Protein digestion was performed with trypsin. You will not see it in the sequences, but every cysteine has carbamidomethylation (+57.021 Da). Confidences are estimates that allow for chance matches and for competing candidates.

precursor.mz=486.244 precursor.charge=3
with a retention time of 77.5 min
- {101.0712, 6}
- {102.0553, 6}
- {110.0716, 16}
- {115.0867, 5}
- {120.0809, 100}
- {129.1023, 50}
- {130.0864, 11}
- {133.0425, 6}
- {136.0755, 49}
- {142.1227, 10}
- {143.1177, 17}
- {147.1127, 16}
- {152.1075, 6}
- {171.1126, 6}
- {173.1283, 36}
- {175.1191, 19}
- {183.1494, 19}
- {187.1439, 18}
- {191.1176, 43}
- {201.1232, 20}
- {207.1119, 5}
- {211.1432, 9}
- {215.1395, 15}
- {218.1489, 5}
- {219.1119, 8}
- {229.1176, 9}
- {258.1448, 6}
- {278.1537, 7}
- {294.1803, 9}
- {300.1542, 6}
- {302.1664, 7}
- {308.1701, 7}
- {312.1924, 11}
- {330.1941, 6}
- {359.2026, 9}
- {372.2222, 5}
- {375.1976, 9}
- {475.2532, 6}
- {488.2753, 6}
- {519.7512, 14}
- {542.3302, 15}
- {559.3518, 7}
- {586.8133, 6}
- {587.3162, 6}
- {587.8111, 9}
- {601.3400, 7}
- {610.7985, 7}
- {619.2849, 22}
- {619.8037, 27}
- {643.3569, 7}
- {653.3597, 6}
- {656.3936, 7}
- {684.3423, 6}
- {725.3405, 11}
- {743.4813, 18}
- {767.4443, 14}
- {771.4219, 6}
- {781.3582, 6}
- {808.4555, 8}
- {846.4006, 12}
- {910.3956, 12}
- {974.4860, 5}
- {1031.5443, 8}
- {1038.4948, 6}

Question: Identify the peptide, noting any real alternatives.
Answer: AFSLKEDQM[Oxidation]LMK
Conf.: 95%

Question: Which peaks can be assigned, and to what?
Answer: 120.0809 is F immonium | 129.1023 is y1-H2O | 191.1176 is a2 | 619.8037 is y10²⁺ | 147.1127 is y1 | 519.7512 is y8²⁺ | 910.3956 is y7 | 846.4006 is y7-CH4SO | 130.0864 is y1-NH3 | 587.8111 is y10-CH4SO²⁺ | 219.1119 is b2 | 610.7985 is y10-H2O²⁺ | 278.1537 is y2 | 102.0553 is E immonium | 101.0712 is Q immonium | 684.3423 is y11-H2O²⁺ | 1038.4948 is y8 | 781.3582 is y6

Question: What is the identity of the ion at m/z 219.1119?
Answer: Assignment for m/z 219.1119: b2, i.e. the first 2 residues (AF), charge 1+.

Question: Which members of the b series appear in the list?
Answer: b2.

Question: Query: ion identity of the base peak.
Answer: The m/z 120.0809 peak is F immonium, meaning the immonium ion of phenylalanine.